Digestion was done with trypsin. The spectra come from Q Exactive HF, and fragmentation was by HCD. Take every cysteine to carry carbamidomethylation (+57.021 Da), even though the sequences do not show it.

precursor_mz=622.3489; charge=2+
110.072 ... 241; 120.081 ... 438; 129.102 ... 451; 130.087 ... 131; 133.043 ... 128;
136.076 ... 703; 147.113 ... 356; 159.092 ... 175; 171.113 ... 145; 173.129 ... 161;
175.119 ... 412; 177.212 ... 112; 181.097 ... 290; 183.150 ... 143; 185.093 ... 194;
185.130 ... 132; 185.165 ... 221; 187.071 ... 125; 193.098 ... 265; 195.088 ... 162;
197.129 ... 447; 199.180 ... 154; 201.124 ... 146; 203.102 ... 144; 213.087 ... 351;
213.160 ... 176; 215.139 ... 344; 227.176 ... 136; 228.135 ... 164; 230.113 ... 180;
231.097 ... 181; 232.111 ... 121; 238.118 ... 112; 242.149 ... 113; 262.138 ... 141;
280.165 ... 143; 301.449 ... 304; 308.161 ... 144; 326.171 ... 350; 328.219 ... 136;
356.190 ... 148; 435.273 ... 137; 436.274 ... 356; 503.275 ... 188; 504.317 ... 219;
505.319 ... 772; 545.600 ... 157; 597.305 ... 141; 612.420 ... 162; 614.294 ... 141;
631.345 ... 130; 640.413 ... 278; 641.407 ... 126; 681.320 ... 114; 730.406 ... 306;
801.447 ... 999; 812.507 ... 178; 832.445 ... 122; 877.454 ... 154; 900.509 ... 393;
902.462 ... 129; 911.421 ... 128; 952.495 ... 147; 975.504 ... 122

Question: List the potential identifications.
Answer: ETLVAVQQLDK
Assignment confidence: 0.99

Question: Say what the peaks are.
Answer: {"y7": 801.447, "y1-H2O": 129.102, "y8": 900.509, "y1": 147.113, "b2-H2O": 213.087, "b3-H2O": 326.171, "y6": 730.406, "y4": 503.275, "b2": 231.097, "internal VQQ": 356.190, "a2": 203.102, "y2": 262.138, "y1-NH3": 130.087, "y5": 631.345}

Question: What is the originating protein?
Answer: Nesprin-1 (syne1b, A0A8M6Z1N5), residues 7888 to 7898 (not unique: other genes encoding it, 1).

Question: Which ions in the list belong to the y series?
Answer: y1, y2, y4, y5, y6, y7 and y8.